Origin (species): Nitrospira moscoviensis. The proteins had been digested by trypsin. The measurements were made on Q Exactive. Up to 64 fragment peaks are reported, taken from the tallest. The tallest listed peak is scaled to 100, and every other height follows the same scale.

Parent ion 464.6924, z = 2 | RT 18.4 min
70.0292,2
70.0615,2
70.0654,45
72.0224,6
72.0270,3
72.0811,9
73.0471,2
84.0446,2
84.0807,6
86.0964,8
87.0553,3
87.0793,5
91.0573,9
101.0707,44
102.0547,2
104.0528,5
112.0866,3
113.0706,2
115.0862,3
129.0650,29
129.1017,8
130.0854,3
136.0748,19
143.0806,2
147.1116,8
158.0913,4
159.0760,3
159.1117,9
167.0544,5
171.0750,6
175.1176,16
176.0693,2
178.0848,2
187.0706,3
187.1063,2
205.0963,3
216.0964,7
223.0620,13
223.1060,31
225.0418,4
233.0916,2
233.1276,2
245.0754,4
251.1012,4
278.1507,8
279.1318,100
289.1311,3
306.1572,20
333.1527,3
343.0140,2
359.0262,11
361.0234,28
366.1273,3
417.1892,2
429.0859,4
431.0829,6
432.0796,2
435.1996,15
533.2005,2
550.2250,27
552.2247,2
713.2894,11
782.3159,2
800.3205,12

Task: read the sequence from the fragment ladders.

The neutral mass calculated from the precursor m/z 464.6924 and charge 2+ is 927.370 Da.

For the y series, read from the C-terminus and start from water plus a proton (19.018):
y1 175.1176: +156.0998 = R
y2 306.1572: +131.0396 = M
y3 435.1996: +129.0424 = E
y4 550.2250: +115.0254 = D
y5 713.2894: +163.0644 = Y
y6 800.3205: +87.0311 = S
What is left from the last y ion to MH+: 128.06 = maybe Q, or A + G; order not shown

The b ladder begins at 1.007 (a proton) and is read from the N-terminus:
b 129.0650: +128.0577 = maybe Q, or A + G; order not shown
b 216.0964: +87.0314 = S

So far the sequence reads <gap 128.0577>SYDEMR, with masses in place of the unread parts.

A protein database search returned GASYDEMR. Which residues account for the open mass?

GA accounts for the 128.0577 gap (calc. 128.059).
Whole peptide: calculated 927.376 Da, measured 927.370.

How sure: very high
Interpreted peaks: {"175.1176": "y1", "306.1572": "y2", "435.1996": "y3", "550.2250": "y4", "713.2894": "y5", "800.3205": "y6", "129.0650": "b2", "216.0964": "b3", "158.0913": "y1-NH3", "289.1311": "y2-NH3", "417.1892": "y3-H2O", "533.2005": "y4-NH3", "782.3159": "y6-H2O", "101.0707": "a2", "366.1273": "int. SYD", "84.0446": "Imm-E-H2O", "102.0547": "Imm-E", "104.0528": "Imm-M", "112.0866": "Imm-R-NH3", "136.0748": "Imm-Y"}